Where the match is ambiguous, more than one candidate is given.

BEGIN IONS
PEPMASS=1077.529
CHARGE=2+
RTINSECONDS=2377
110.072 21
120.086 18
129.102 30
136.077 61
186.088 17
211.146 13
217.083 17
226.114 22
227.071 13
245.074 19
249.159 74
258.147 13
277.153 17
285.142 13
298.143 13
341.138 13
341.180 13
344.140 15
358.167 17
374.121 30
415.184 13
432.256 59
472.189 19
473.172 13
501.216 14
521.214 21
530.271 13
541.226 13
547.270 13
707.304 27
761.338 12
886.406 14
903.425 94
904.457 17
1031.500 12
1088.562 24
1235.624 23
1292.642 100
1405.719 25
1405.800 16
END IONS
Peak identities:
1292.642,y12
903.425,y8
249.159,a2
136.077,Y immonium
432.256,y4
707.304,y6
1405.719,y13
1088.562,y10
1235.624,y11
521.214,b4
245.074,int ED
277.153,b2
886.406,y8-NH3
Sequence: YIEDEVLGFGKPVC[Carbamidomethyl]DSLGR (confident)
Backbone bonds with an ion: 9 of 18
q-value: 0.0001
Species: Oryctolagus cuniculus
Precursor neutral mass: 2153.043 Da
Order not fixed by the main ion series: Y1-I2, E3-D4, E5-V6, G10-K11, P12-V13, C14-D15, S16-R19

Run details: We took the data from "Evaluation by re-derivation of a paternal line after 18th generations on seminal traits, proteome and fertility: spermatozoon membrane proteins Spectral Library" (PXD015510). Sample organism: Oryctolagus cuniculus cuniculus. The study asks whether 18 generations of selection for daily growth in a paternal rabbit line changed seminal traits, seminal plasma and sperm proteome, and fertility, comparing two groups re-derived from vitrified embryos. This dataset is the spectral library for spermatozoon membrane proteins, built from a pool of all membrane samples. Sample details: strain: paternal line R; material: spermatozoa. Digested with trypsin. The spectra were recorded on TripleTOF 5600.